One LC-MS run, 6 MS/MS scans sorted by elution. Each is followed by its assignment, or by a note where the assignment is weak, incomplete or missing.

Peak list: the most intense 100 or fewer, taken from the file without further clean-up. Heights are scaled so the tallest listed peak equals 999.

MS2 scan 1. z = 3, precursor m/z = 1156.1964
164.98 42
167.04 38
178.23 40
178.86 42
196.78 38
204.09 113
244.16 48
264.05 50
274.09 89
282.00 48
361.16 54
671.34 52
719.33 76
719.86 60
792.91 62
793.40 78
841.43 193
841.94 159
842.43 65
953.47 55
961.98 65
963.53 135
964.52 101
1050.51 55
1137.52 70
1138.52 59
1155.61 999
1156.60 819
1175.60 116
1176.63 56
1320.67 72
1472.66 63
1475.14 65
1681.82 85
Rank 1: YSSSVSEQDSGLDGMPGSPPPSQPDPEHLDKPK via the M+1 peak
Confidence: toss-up, 60%
Other candidates: none close
Assigned peaks: y2 = 244.16, y14^2+ = 792.91, y14^2+ isotope = 793.40, y15^2+ = 841.43, y15^2+ isotope = 841.94, y18-17^2+ = 953.47, y18^2+ = 961.98, y8 = 963.53, y10 = 1175.60, y15 = 1681.82

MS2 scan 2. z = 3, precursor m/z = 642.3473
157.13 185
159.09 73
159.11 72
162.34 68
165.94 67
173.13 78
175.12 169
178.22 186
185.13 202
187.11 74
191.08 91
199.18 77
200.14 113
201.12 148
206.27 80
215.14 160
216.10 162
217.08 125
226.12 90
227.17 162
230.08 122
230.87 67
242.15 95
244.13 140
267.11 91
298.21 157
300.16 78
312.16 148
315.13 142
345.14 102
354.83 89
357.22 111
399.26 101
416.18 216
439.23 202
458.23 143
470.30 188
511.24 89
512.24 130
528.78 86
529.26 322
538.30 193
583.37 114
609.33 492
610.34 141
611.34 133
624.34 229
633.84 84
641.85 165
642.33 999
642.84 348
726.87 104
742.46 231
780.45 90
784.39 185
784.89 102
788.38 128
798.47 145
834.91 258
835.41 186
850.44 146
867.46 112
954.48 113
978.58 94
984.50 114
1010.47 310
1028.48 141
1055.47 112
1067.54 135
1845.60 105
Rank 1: DKLILQ(deam)SVC(cam)TRAVTYR via the M+1 peak
Confidence: toss-up, 50%
Other candidates: DKLILQSVC(cam)TRAVTYR via the M+2 peak, toss-up, 40%
Assigned peaks (best match): y1 = 175.12, b2-18 = 226.12, b2 = 244.13, b3 = 357.22, y3 = 439.23, b4 = 470.30, y4 = 538.30, b5 = 583.37, y5 = 609.33, y5 isotope = 610.34

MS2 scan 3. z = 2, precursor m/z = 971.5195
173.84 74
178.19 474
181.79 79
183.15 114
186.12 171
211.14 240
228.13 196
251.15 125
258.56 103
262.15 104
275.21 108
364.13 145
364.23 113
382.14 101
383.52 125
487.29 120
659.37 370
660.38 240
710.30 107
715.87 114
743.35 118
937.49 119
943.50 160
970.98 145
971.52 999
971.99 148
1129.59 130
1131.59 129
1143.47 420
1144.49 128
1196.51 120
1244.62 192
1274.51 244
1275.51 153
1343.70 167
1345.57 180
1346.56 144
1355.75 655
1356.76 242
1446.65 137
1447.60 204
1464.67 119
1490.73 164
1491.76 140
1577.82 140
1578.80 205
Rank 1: LLHSFVDSVGVMSPPLSR via the M+1 peak
Confidence: very likely, 90%
Other candidates: none close
Assigned peaks: y2 = 262.15, b3 = 364.23, y9 = 943.50, y12 = 1244.62, y13 = 1343.70

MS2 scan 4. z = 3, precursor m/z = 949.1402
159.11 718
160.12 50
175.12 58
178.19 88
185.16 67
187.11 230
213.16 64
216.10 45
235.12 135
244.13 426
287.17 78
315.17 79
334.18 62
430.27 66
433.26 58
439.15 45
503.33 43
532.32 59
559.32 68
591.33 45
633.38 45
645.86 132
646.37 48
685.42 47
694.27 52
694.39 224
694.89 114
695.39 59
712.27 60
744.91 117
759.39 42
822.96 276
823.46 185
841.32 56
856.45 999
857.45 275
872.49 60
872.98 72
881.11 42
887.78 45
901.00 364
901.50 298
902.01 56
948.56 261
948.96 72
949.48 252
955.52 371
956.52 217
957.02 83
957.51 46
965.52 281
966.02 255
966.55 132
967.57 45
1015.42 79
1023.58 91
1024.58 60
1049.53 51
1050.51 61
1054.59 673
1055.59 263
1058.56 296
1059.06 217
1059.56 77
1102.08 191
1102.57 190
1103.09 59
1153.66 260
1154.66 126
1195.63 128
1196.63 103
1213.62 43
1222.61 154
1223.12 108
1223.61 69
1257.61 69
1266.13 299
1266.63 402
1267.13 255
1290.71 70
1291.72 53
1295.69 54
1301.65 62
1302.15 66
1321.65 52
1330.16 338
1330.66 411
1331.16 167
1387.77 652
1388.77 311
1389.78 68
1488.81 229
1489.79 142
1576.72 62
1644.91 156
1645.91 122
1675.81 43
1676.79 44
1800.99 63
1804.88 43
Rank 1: SVGASD(-h2o)GSSWEGVGVTPHVVVPAEEALAR
Confidence: likely, 65%
Other candidates: SVGASDGS(-h2o)SWEGVGVTPHVVVPAEEALAR, long shot, 20%
Assigned peaks (best match): a2 = 159.11, a2 isotope = 160.12, y1 = 175.12, b2 = 187.11, int. GAS = 216.10, int. PH = 235.12, b3 = 244.13, a4 = 287.17, b4 = 315.17, int. PHV = 334.18, y4 = 430.27, int. PHVV = 433.26, int. PHVVV = 532.32, y5 = 559.32, y12^2+ = 645.86, y12^2+ isotope = 646.37, y13^2+ = 694.39, y13^2+ isotope = 694.89, y13^2+ 2nd isotope = 695.39, y14^2+ = 744.91, y7 = 759.39, y16^2+ = 822.96, y16^2+ isotope = 823.46, y8 = 856.45, y8 isotope = 857.45, y17^2+ = 872.49, y18^2+ = 901.00, y18^2+ isotope = 901.50, y18^2+ 2nd isotope = 902.01, y9 = 955.52, y9 isotope = 956.52, y19^2+ = 965.52, y19^2+ isotope = 966.02, y10 = 1054.59, y10 isotope = 1055.59, y20^2+ = 1058.56, y20^2+ isotope = 1059.06, y20^2+ 2nd isotope = 1059.56, y21^2+ = 1102.08, y21^2+ isotope = 1102.57, y11 = 1153.66, y11 isotope = 1154.66, y24^2+ = 1222.61, y24^2+ isotope = 1223.12, y24^2+ 2nd isotope = 1223.61, y25-17^2+ = 1257.61, y25^2+ = 1266.13, y25^2+ isotope = 1266.63, y25^2+ 2nd isotope = 1267.13, y12 = 1290.71, y26^2+ = 1301.65, y26^2+ isotope = 1302.15, y27-17^2+ = 1321.65, y27^2+ = 1330.16, y27^2+ isotope = 1330.66, y27^2+ 2nd isotope = 1331.16, y13 = 1387.77, y13 isotope = 1388.77, y13 2nd isotope = 1389.78, y14 = 1488.81, y16 = 1644.91, y16 isotope = 1645.91, y18 = 1800.99

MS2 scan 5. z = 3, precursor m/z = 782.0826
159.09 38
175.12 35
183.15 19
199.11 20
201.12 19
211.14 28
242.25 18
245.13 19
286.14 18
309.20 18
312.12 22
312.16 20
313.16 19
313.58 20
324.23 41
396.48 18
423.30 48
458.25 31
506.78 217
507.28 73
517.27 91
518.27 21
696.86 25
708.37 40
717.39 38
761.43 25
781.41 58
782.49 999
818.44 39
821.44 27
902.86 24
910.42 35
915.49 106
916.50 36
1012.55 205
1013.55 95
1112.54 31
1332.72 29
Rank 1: PLLVPDEGPTALEPPTSIPSASR
Confidence: very likely, 90%
Other candidates: none close
Assigned peaks: y1 = 175.12, a2 = 183.15, int. PT = 199.11, int. SI = 201.12, b2 = 211.14, y2-17 = 245.13, int. PTS = 286.14, int. VPD = 312.16, b3 = 324.23, b4 = 423.30, y9^2+ = 458.25, y10^2+ = 506.78, y10^2+ isotope = 507.28, y5 = 517.27, y5 isotope = 518.27, y7 = 717.39, y8 = 818.44, b8 = 821.44, y9 = 915.49, y9 isotope = 916.50, y10 = 1012.55, y10 isotope = 1013.55, b13 = 1332.72

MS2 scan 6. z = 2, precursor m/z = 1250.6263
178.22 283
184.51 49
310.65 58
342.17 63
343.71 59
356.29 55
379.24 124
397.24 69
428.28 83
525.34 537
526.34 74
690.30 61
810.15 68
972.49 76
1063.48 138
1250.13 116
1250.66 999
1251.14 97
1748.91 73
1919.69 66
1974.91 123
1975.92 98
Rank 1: HGPDTFFNFPGC(cam)SAAAIALPPIAK via the M+1 peak
Confidence: toss-up, 60%
Other candidates: none close
Assigned peaks: int. ALPP = 379.24, y4 = 428.28, y5 = 525.34, b9 = 1063.48, precursor^2+ = 1250.13, b19 = 1974.91, b19 isotope = 1975.92

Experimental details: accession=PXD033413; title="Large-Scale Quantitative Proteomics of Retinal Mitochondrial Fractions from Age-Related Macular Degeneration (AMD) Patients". The origin of the sample is Homo sapiens. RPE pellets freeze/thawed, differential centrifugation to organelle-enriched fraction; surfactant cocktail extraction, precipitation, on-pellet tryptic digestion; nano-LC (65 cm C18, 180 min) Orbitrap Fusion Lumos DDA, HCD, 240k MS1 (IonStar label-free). Recorded for this sample: material: retinal pigment epithelium, organelle-enriched fraction; clinical group: early AMD (Minnesota Grading System stage 2). The peptides result from digestion with trypsin. Acquisition instrument: Orbitrap Fusion Lumos.